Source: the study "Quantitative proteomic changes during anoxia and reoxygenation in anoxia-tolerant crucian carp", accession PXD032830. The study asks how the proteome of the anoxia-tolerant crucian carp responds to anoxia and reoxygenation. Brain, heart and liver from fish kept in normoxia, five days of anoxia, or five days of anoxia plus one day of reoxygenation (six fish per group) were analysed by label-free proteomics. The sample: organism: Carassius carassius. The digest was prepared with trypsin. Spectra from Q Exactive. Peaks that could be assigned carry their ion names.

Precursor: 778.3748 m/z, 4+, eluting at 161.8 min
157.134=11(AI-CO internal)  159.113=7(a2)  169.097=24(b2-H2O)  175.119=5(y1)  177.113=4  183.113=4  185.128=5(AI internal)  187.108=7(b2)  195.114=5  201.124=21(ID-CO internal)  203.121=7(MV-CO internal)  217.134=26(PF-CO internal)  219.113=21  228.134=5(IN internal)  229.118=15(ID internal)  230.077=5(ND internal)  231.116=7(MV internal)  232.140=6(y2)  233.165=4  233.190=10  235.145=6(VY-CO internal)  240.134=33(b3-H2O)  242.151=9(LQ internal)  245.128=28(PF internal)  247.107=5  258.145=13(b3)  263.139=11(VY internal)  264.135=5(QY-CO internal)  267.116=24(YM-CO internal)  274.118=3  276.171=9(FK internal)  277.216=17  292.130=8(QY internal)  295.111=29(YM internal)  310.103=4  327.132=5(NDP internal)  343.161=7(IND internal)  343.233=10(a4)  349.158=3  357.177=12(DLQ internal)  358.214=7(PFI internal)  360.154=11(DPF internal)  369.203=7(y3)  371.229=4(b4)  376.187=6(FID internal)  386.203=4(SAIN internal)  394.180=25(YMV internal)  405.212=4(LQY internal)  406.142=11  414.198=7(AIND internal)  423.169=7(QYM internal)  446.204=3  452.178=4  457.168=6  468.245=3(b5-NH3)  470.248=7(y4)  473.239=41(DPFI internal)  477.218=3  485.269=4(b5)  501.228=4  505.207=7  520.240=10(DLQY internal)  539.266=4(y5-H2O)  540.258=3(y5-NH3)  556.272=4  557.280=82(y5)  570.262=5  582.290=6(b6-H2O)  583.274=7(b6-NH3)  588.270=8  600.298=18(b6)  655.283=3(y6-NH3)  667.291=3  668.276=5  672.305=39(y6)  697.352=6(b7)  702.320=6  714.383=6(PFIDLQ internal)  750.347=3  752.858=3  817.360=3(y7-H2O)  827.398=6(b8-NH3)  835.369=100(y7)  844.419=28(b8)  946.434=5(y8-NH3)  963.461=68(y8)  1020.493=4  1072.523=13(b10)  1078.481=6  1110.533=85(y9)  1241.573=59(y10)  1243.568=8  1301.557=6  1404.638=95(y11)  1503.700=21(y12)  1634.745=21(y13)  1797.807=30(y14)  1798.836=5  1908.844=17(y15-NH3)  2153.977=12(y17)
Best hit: VSAINDPFIDLQYMVYMFKYDSTHGR
How sure: 0.99
Modifications: none
Matched intensity: 87%
Backbone bonds with an ion: 23 of 25
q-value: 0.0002